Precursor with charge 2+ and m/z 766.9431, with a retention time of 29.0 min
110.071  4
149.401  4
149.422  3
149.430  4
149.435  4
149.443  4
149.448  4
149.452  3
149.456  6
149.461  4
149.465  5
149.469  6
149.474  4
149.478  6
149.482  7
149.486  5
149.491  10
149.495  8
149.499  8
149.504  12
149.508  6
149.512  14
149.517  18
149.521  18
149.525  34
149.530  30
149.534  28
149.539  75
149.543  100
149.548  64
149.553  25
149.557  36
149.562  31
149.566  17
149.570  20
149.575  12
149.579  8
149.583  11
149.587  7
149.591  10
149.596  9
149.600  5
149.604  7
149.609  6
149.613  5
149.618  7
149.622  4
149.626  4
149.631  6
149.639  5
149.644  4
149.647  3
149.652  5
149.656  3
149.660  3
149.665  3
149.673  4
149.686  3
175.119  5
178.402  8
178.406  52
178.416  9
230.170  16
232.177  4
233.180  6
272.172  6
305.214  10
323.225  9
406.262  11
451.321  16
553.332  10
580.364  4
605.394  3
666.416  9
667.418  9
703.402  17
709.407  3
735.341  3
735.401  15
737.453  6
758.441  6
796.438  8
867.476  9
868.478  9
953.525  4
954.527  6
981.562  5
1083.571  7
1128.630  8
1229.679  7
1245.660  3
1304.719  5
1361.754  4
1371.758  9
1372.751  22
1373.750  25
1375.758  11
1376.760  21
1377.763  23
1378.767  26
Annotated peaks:
y1	451.321
y2	580.364
y3	709.407
y4	796.438
y5	867.476
b1	406.262
b2	553.332
b3	666.416
b4	737.453
b6	953.525
tag ion	305.214
y5 13C	868.478
Likeliest peptide: [TMTpro]-TFIASEEK[TMTpro]
How sure: probable, 90%
Lower-ranked matches: nothing close
Mods: a TMTpro tag on the N-terminus and a TMTpro tag on K8 | Precursor mass error: -1.7 ppm | Cleavages seen: 7 of 7 | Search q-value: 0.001 | Taxon: Homo sapiens

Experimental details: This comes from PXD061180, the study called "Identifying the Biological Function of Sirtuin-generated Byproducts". Sample from Homo sapiens. Experimental condition: strain: HCT116; material: cell lysate; extract: soluble fraction after 48-58 °C heat gradient; multiplexed treatments: water control, O-acetyl-ADP-ribose, ADP-ribose, nicotinamide, NAD, AMP (1 mM each). The protease used was trypsin. Instrument used: Orbitrap Fusion Lumos. Fragmentation used: HCD.